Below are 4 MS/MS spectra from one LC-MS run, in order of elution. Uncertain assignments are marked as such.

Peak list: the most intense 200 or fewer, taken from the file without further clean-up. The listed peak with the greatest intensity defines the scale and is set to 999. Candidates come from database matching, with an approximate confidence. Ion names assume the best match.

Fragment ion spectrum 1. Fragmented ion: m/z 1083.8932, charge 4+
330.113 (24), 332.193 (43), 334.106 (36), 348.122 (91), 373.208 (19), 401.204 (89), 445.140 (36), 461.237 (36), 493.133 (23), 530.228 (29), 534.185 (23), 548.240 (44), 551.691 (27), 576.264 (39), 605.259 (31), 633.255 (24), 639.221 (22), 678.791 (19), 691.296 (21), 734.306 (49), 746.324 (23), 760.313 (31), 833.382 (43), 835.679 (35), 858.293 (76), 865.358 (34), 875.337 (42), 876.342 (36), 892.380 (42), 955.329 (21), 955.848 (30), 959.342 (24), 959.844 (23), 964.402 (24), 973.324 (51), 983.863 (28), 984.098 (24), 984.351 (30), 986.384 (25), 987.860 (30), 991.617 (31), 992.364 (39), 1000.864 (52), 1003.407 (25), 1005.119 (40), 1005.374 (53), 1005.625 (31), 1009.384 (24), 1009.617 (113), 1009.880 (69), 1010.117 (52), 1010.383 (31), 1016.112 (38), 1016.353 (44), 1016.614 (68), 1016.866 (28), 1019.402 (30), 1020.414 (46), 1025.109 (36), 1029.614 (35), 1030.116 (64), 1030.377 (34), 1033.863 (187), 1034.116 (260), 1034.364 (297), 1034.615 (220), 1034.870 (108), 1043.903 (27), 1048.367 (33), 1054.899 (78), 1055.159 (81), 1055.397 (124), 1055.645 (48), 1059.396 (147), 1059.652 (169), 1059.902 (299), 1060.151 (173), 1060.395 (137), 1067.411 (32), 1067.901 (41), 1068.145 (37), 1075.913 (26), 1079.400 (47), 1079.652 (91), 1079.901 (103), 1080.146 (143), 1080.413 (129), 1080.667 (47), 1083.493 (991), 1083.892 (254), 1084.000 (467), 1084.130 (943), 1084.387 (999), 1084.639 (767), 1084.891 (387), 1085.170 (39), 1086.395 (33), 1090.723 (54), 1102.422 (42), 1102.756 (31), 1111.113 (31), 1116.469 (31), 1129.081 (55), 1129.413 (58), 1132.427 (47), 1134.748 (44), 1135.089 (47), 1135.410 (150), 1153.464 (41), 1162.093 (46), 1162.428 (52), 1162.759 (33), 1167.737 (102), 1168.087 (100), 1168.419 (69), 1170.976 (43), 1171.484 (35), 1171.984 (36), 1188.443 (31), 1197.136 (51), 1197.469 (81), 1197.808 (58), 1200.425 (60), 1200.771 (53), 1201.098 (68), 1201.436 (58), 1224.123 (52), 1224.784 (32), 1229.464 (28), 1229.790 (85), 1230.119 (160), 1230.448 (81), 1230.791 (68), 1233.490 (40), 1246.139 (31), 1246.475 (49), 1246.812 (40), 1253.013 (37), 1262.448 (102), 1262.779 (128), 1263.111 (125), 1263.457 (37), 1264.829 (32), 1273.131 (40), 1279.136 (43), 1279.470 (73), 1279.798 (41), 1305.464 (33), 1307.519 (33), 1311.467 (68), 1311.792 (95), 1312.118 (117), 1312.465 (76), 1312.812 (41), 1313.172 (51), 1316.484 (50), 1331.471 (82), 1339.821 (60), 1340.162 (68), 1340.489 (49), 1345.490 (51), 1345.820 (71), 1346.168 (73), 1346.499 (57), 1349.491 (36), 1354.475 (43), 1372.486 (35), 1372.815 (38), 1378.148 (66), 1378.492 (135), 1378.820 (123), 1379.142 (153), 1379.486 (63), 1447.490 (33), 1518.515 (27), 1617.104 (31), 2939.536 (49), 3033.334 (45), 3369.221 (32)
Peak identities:
  332.193 y3
  461.237 y4
  576.264 y5
  691.296 y6
  858.293 y7
  973.324 y8
  1331.471 y11
  1067.411 y18^2
  1200.425 y30^3
  1262.448 y32^3
  1311.467 y33^3
  1354.475 y34^3
  1016.112 y34^4
  1378.148 y35^3
  1033.863 y35^4
  401.204 b4
  548.240 b5
  605.259 b6
  734.306 b7
  833.382 b8
  1372.486 b35^3
  760.313 y7-H3PO4
  875.337 y8-H3PO4
  1003.407 y9-H3PO4
  1132.427 y10-H3PO4
  1233.490 y11-H3PO4
  530.228 b5-H2O
  373.208 a4
  1059.396 p-H3PO4^4
  1067.901 p-CH4SO^4
  1079.400 p-H2O^4
  1079.652 p-NH3^4
  1083.892 p^4
  330.113 int(AEM[+15.9949]-H2O)
  334.106 int(EM[+15.9949]G)
  348.122 int(AEM[+15.9949])
  876.342 y8-H3PO4 M+1
  1034.116 y35^4 M+1
  1034.364 y35^4 M+2
  1034.615 y35^4 M+3
  1059.652 p-H3PO4^4 M+1
  1059.902 p-H3PO4^4 M+2
  1060.151 p-H3PO4^4 M+3
  1068.145 p-CH4SO^4 M+1
  1079.901 p-NH3^4 M+1
  1080.146 p-NH3^4 M+2
  1262.779 y32^3 M+1
  1263.111 y32^3 M+2
  1311.792 y33^3 M+1
  1312.118 y33^3 M+2
  1372.815 b35^3 M+1
  1378.492 y35^3 M+1
  1378.820 y35^3 M+2
  1379.142 y35^3 M+3
Peptide matches:
  SIAEM[+15.9949]GEVDEDS[+79.9663]ESS[+79.9663]AKEEEKTEEADTEQDS[+79.9663]DDENAK, unlikely
  SIAEM[+15.9949]GEVDEDS[+79.9663]ES[+79.9663]SAKEEEKTEEADTEQDS[+79.9663]DDENAK, unlikely
  SIAEM[+15.9949]GEVDEDSES[+79.9663]S[+79.9663]AKEEEKTEEADTEQDS[+79.9663]DDENAK, unlikely
Positional isomers that this scan does not fully resolve.

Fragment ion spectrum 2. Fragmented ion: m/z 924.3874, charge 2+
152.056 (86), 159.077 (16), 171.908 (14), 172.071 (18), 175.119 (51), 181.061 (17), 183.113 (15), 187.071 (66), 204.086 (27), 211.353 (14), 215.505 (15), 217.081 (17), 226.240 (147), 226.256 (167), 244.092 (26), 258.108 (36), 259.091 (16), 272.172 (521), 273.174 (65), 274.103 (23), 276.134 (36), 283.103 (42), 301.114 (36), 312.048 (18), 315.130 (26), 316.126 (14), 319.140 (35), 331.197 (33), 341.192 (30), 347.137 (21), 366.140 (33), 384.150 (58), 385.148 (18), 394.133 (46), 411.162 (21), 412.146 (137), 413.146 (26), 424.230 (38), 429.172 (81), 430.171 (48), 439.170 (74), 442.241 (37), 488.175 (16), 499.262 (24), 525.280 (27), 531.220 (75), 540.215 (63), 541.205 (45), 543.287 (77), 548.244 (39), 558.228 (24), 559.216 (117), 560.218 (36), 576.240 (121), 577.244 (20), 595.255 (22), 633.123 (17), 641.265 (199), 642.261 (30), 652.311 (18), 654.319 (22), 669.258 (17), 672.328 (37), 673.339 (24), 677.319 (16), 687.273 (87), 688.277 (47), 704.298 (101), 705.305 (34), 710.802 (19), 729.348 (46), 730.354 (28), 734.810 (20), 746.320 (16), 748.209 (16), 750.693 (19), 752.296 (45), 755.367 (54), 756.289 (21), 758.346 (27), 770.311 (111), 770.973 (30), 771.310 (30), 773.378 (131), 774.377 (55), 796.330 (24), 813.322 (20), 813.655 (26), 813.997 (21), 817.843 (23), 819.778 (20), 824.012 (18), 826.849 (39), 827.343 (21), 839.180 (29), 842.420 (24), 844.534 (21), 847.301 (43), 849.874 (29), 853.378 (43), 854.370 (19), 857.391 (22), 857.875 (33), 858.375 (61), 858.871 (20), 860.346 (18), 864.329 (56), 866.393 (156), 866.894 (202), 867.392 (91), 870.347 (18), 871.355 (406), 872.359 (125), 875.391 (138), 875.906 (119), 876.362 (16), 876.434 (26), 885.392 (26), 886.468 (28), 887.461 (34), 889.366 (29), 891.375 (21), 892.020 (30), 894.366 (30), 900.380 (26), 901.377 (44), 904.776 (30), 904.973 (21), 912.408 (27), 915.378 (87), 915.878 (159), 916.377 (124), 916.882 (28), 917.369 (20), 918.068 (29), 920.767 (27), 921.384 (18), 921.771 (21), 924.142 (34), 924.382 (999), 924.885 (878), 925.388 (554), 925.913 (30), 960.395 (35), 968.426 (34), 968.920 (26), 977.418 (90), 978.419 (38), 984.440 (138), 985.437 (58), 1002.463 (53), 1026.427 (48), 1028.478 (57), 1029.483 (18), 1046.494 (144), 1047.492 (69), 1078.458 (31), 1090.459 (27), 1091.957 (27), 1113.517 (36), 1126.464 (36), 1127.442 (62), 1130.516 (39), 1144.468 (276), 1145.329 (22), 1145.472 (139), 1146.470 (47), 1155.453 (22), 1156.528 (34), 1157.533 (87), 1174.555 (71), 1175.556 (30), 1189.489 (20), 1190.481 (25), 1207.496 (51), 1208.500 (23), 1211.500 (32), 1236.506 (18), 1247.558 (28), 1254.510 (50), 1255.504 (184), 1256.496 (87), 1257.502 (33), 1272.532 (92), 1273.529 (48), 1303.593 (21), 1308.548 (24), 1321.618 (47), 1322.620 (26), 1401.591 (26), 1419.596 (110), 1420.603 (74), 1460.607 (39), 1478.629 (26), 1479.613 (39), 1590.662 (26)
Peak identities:
  175.119 y1
  272.172 y2
  439.170 y3
  540.215 y4
  641.265 y5
  770.311 y6
  871.355 y7
  984.440 y8
  1144.468 y9
  1272.532 y10
  1419.596 y11
  1590.662 y13
  258.108 b3
  315.130 b4
  429.172 b5
  576.240 b6
  704.298 b7
  864.329 b8
  977.418 b9
  1078.458 b10
  1207.496 b11
  1308.548 b12
  341.192 y3-H3PO4
  442.241 y4-H3PO4
  543.287 y5-H3PO4
  672.328 y6-H3PO4
  752.296 y6-H2O
  773.378 y7-H3PO4
  886.468 y8-H3PO4
  1046.494 y9-H3PO4
  1126.464 y9-H2O
  1127.442 y9-NH3
  1174.555 y10-H3PO4
  1254.510 y10-H2O
  1255.504 y10-NH3
  1321.618 y11-H3PO4
  1401.591 y11-H2O
  411.162 b5-H2O
  412.146 b5-NH3
  558.228 b6-H2O
  559.216 b6-NH3
  687.273 b7-NH3
  847.301 b8-NH3
  960.395 b9-NH3
  1189.489 b11-H2O
  1190.481 b11-NH3
  1478.629 b14-H3PO4
  548.244 a6
  875.391 p-H3PO4^2
  915.378 p-H2O^2
  915.878 p-NH3^2
  924.382 p^2
  159.077 int(GE-CO)
  172.071 int(GN)
  187.071 int(GE)
  244.092 int(GEG)
  276.134 int(FQ)
  283.103 int(EGN-H2O)
  301.114 int(EGN)
  319.140 int(GNF)
  273.174 y2 M+1
  413.146 b5-NH3 M+1
  560.218 b6-NH3 M+1
  577.244 b6 M+1
  688.277 b7-NH3 M+1
  705.305 b7 M+1
  771.310 y6 M+1
  774.377 y7-H3PO4 M+1
  872.359 y7 M+1
  916.377 p-NH3^2 M+1
  916.882 p-NH3^2 M+2
  924.885 p^2 M+1
  925.388 p^2 M+2
  978.419 b9 M+1
  985.437 y8 M+1
  1047.492 y9-H3PO4 M+1
  1145.472 y9 M+1
  1146.470 y9 M+2
  1175.556 y10-H3PO4 M+1
  1208.500 b11 M+1
  1256.496 y10-NH3 M+1
  1257.502 y10-NH3 M+2
  1273.529 y10 M+1
  1322.620 y11-H3PO4 M+1
  1420.603 y11 M+1
Peptide matches:
  AGEGNFQC[+57.0215]ITETTS[+79.9663]PR, confident
Calculated monoisotopic mass: 1846.7557 Da | Stretches of unproven order: A1-E3

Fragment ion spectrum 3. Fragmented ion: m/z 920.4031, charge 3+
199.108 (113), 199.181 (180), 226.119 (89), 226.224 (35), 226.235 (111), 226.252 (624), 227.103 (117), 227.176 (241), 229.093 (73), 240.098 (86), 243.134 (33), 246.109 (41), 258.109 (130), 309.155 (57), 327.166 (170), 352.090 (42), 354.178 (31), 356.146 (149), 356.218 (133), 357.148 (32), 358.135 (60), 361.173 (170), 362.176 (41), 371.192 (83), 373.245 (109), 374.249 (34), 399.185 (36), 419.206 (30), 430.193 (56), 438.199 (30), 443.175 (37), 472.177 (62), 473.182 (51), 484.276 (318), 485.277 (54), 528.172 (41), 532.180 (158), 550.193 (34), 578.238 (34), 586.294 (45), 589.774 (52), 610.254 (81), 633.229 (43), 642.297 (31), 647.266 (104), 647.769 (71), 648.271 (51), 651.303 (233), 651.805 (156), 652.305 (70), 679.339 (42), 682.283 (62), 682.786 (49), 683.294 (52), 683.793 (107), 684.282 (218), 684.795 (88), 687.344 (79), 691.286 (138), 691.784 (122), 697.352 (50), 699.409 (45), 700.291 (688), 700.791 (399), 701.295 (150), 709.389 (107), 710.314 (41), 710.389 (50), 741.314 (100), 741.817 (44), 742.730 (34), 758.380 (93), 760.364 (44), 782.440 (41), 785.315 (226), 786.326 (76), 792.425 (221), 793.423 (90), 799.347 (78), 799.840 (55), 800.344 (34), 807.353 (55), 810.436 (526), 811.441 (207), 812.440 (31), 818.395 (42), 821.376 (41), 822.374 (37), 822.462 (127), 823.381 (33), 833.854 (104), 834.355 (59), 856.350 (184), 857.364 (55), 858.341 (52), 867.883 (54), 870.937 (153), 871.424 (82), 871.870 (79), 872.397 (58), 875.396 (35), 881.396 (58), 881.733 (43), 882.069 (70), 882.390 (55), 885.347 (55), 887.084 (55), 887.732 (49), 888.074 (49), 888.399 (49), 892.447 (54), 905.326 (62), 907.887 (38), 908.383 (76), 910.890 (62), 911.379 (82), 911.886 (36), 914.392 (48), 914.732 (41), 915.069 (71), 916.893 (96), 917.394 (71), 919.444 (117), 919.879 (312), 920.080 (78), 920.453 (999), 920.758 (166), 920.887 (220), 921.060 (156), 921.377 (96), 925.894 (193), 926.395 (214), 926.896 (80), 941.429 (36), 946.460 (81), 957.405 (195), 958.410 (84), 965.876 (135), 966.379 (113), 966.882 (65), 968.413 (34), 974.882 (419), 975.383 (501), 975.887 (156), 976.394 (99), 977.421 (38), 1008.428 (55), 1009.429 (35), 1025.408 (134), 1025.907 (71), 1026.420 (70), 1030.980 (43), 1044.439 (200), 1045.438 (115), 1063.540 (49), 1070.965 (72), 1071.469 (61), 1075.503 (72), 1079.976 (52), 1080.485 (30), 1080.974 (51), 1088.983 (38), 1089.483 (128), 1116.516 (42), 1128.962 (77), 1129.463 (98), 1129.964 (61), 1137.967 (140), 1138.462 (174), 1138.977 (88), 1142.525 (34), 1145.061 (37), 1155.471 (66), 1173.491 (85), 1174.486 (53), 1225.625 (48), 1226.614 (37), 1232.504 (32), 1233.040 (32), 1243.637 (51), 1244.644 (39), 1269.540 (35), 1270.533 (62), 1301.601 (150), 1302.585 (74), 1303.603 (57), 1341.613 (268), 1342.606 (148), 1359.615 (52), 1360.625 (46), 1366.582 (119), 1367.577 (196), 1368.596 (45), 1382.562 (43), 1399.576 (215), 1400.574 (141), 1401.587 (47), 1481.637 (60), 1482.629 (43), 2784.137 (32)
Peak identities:
  361.173 y4
  528.172 y5
  785.315 y7
  856.350 y8
  957.405 y9
  1044.439 y10
  1173.491 y11
  1399.576 y13
  700.291 y13^2
  799.347 y15^2
  974.882 y18^2
  1025.408 y19^2
  1137.967 y21^2
  227.176 b2
  356.218 b3
  484.276 b4
  709.389 b6
  810.436 b7
  1359.615 b12
  246.109 y3-H2O
  430.193 y5-H3PO4
  586.294 y6-H3PO4
  687.344 y7-H3PO4
  758.380 y8-H3PO4
  946.460 y10-H3PO4
  1075.503 y11-H3PO4
  1155.471 y11-H2O
  578.238 y11-H2O^2
  1301.601 y13-H3PO4
  1382.562 y13-NH3
  651.303 y13-H3PO4^2
  691.286 y13-H2O^2
  833.854 y16-H3PO4^2
  925.894 y18-H3PO4^2
  965.876 y18-H2O^2
  1088.983 y21-H3PO4^2
  1128.962 y21-H2O^2
  792.425 b7-H2O
  1063.540 b10-H3PO4
  1341.613 b12-H2O
  199.181 a2
  782.440 a7
  914.392 p-NH3^3
  199.108 int(TP)
  226.119 int(QP)
  227.103 int(PE)
  240.098 int(EQ-H2O)
  243.134 int(LE)
  258.109 int(EQ)
  309.155 int(PQT-H2O)
  327.166 int(PQT)
  352.090 int(PSS[+79.9663])
  354.178 int(QPQ)
  356.146 int(PEE)
  371.192 int(LEQ)
  443.175 int(PEES)
  550.193 int(PSS[+79.9663]PT)
  357.148 int(PEE) M+1
  362.176 y4 M+1
  485.277 b4 M+1
  651.805 y13-H3PO4^2 M+1
  652.305 y13-H3PO4^2 M+2
  691.784 y13-H2O^2 M+1
  700.791 y13^2 M+1
  701.295 y13^2 M+2
  710.389 b6 M+1
  793.423 b7-H2O M+1
  811.441 b7 M+1
  812.440 b7 M+2
  834.355 y16-H3PO4^2 M+1
  914.732 p-NH3^3 M+1
  915.069 p-NH3^3 M+2
  926.395 y18-H3PO4^2 M+1
  926.896 y18-H3PO4^2 M+2
  958.410 y9 M+1
  966.379 y18-H2O^2 M+1
  966.882 y18-H2O^2 M+2
  975.383 y18^2 M+1
  975.887 y18^2 M+2
  976.394 y18^2 M+3
  1025.907 y19^2 M+1
  1045.438 y10 M+1
  1089.483 y21-H3PO4^2 M+1
  1129.463 y21-H2O^2 M+1
  1129.964 y21-H2O^2 M+2
  1138.462 y21^2 M+1
  1174.486 y11 M+1
  1342.606 b12-H2O M+1
  1360.625 b12 M+1
  1400.574 y13 M+1
  1401.587 y13 M+2
Peptide matches:
  ILEQPQTPSS[+79.9663]PTPEESTATRS[+79.9663]PTGS isolated at M+1, probable
Calculated monoisotopic mass: 2757.1783 Da | Stretches of unproven order: P5-Q6, P8-S10, P11-T12, P13-E14, T19-R20, P22-S25

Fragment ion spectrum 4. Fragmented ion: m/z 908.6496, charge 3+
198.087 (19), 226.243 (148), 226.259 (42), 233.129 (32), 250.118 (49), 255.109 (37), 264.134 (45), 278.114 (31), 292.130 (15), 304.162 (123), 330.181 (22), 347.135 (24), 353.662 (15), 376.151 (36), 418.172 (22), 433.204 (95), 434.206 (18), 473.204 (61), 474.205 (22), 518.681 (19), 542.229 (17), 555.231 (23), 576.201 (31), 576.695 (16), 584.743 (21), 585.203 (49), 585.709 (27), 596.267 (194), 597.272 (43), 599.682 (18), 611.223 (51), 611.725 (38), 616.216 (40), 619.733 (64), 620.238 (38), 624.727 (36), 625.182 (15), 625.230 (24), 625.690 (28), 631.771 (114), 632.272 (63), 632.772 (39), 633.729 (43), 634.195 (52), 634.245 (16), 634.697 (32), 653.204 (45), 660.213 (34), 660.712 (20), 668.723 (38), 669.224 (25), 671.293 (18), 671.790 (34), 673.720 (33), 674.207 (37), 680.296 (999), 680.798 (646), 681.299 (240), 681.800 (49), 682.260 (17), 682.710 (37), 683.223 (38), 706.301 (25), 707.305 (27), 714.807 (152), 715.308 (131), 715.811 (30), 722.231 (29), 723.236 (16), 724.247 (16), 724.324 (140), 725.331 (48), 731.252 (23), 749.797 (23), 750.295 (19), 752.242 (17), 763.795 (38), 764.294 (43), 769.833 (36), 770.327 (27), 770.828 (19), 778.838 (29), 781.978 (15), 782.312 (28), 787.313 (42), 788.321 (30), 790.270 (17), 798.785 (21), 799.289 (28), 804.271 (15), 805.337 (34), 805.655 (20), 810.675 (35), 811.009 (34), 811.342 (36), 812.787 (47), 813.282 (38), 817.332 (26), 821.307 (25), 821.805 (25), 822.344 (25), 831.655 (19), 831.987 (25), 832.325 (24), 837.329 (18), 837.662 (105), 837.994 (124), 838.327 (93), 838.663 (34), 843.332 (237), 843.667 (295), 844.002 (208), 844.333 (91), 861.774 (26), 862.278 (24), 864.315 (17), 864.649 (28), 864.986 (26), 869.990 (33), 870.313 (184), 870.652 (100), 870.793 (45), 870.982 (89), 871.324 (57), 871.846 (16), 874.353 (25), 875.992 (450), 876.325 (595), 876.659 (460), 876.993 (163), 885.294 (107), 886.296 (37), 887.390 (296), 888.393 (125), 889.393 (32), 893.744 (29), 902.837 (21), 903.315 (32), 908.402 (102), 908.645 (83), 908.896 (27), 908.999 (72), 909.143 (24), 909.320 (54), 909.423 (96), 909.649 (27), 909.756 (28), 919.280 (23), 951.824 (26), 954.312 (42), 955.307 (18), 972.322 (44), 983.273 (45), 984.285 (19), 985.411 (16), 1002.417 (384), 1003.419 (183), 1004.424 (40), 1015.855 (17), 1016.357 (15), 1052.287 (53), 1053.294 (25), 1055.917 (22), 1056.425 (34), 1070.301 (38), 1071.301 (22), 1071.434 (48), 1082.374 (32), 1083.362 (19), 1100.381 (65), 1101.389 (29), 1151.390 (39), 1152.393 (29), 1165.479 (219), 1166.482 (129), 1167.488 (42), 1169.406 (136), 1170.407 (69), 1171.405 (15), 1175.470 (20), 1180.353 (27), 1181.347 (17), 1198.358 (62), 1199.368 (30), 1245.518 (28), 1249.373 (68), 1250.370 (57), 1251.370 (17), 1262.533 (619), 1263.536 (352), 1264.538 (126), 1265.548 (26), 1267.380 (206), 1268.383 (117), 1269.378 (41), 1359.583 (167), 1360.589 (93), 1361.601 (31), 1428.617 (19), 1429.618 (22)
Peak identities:
  304.162 y2
  433.204 y3
  596.267 y4
  724.324 y5
  887.390 y6
  1002.417 y7
  1165.479 y8
  1262.533 y9
  631.771 y9^2
  1359.583 y10
  680.296 y10^2
  763.795 y11^2
  653.204 b5
  983.273 b7
  1070.301 b8
  1198.358 b9
  599.682 b9^2
  861.774 b13^2
  919.280 b14^2
  707.305 y5-NH3
  353.662 y5-H2O^2
  671.293 y10-H2O^2
  1428.617 y11-H3PO4
  714.807 y11-H3PO4^2
  778.838 y12-H3PO4^2
  1055.917 y16-H3PO4^2
  255.109 b3-H3PO4
  418.172 b4-H3PO4
  555.231 b5-H3PO4
  722.231 b6-H3PO4
  885.294 b7-H3PO4
  972.322 b8-H3PO4
  1052.287 b8-H2O
  1100.381 b9-H3PO4
  1180.353 b9-H2O
  1267.380 b10-H3PO4
  634.195 b10-H3PO4^2
  731.252 b12-H3PO4^2
  951.824 b15-H3PO4^2
  1015.855 b16-H3PO4^2
  875.992 p-H3PO4^3
  908.645 p^3
  264.134 int(YQ-CO)
  292.130 int(YQ)
  376.151 int(PYD)
  473.204 int(PPYD)
  434.206 y3 M+1
  474.205 int(PPYD) M+1
  597.272 y4 M+1
  632.272 y9^2 M+1
  632.772 y9^2 M+2
  634.697 b10-H3PO4^2 M+1
  680.798 y10^2 M+1
  681.299 y10^2 M+2
  681.800 y10^2 M+3
  715.308 y11-H3PO4^2 M+1
  715.811 y11-H3PO4^2 M+2
  723.236 b6-H3PO4 M+1
  725.331 y5 M+1
  764.294 y11^2 M+1
  862.278 b13^2 M+1
  876.325 p-H3PO4^3 M+1
  876.659 p-H3PO4^3 M+2
  876.993 p-H3PO4^3 M+3
  886.296 b7-H3PO4 M+1
  888.393 y6 M+1
  889.393 y6 M+2
  984.285 b7 M+1
  1003.419 y7 M+1
  1004.424 y7 M+2
  1016.357 b16-H3PO4^2 M+1
  1053.294 b8-H2O M+1
  1056.425 y16-H3PO4^2 M+1
  1071.301 b8 M+1
  1101.389 b9-H3PO4 M+1
  1166.482 y8 M+1
  1167.488 y8 M+2
  1181.347 b9-H2O M+1
  1199.368 b9 M+1
  1263.536 y9 M+1
  1264.538 y9 M+2
  1265.548 y9 M+3
  1268.383 b10-H3PO4 M+1
  1269.378 b10-H3PO4 M+2
  1360.589 y10 M+1
  1361.601 y10 M+2
  1429.618 y11-H3PO4 M+1
Peptide matches:
  ANS[+79.9663]YHS[+79.9663]YSQS[+79.9663]PPYDYQYEER, probable
Calculated monoisotopic mass: 2722.9292 Da | Stretches of unproven order: A1-H5, S6-Y7, E19-R20

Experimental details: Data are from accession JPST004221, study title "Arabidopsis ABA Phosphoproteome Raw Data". The sample was obtained from Arabidopsis thaliana. Phosphopeptides enriched by HAMMOC (hydroxy acid-modified metal oxide chromatography); label-free quantification by data-dependent acquisition on a Q Exactive. The digesting enzyme was trypsin. MS2 spectra: HCD, acquired on Q Exactive.